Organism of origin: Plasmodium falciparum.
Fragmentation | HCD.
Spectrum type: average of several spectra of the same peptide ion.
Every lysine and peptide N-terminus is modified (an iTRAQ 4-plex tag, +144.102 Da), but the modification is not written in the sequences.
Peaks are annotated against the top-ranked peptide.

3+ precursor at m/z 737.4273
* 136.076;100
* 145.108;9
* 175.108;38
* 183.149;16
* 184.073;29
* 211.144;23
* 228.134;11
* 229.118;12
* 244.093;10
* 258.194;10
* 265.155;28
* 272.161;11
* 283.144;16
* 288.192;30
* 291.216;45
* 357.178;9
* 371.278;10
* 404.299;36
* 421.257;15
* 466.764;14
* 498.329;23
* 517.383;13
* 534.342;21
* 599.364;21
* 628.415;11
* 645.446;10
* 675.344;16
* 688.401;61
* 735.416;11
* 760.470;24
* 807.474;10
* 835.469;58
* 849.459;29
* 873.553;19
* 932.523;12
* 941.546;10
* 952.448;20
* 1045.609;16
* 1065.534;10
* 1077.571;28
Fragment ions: y1 = 291.216; y2 = 404.299; y3 = 517.383; y4 = 645.446; y5 = 760.470; y6 = 873.553; b1 = 258.194; b2 = 421.257; b3 = 534.342; b5 = 735.416; b6 = 849.459; b8 = 1077.571; y4-NH3 = 628.415; internal-NI = 228.134; internal-ID = 229.118; internal-DQ = 244.093; internal-IDQ = 357.178; Imm-Y = 136.076; tag ion = 145.108
Match: IYISNNIDLFIDQLLK (99%)
Modifications: only the fixed ones
Molecular formula: C98[13C]6H168N22[15N]2O28
Monoisotopic mass: 2209.2602 Da
Bond coverage: 12 of 15
Order taken from the database: S4-N5, I7-D8, L9-F10